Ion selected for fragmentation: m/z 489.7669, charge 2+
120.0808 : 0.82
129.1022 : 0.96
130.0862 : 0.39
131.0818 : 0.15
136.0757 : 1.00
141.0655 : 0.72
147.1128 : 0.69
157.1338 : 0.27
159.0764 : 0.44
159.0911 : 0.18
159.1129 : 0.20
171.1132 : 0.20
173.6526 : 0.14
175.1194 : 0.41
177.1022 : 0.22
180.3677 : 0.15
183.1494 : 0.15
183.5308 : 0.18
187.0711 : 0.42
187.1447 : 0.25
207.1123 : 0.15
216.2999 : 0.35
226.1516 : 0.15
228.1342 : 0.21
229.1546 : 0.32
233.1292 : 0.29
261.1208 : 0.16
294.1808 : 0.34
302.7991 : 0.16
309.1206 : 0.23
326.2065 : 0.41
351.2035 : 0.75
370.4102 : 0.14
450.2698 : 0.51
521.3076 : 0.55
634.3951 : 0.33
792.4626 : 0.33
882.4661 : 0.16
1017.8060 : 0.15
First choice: ADGTLAVGFK - near certain
Mods: none
Calculated mass: 977.5182 Da
Intensity explained: 51%
Bonds covered: 7 of 9
Protein match: Prenylcysteine lyase, putative (AFUA_3G09330, Q4WXF5)
Protein positions: 300-309
Observed mass: 977.519 Da
Order not fixed by the main ion series: A1-D2, G3-T4
Identified fragments:
y1 +K 147.1128
y2 +F 294.1808
y3 +G 351.2035
y4 +V 450.2698
y5 +A 521.3076
y6 +L 634.3951
y8 +GT 792.4626
b2 +AD 187.0711
y1-H2O 129.1022
y1-NH3 130.0862
a2 159.0764
int AV 171.1132
int AVG 228.1342
imm(F) 120.0808

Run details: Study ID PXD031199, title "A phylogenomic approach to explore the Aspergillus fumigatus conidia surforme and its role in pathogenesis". Sample details: material: conidial surface peptides (trypsin shaving); medium: potato dextrose agar. Protease used: trypsin. Run on Q Exactive HF.